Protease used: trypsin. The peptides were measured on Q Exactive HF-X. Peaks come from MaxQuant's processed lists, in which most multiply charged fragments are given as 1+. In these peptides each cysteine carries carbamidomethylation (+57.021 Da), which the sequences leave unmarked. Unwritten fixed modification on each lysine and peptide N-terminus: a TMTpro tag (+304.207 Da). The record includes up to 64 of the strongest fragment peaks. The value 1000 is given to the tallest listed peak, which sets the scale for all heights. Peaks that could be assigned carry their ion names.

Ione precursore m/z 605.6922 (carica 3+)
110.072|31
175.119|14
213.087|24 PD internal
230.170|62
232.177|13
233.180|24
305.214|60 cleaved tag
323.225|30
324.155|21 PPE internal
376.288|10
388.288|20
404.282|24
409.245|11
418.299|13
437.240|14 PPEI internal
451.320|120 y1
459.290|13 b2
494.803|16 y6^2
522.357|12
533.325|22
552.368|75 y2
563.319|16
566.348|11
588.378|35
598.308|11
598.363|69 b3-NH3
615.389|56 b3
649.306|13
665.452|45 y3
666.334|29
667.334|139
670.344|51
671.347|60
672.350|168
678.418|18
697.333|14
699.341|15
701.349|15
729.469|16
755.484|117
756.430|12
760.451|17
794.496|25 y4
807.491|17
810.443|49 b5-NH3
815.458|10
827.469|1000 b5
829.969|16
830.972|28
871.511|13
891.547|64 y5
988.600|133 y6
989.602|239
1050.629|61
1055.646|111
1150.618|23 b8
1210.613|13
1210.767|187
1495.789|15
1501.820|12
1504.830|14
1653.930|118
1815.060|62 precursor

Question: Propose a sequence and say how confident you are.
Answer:
  PGRPDPPEITK | 0.99

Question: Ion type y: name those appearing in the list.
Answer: y1, y2, y3, y4, y5 and y6.

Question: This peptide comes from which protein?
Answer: Titin (TTN, A0A9F5I8Y1), residues 17689 to 17699.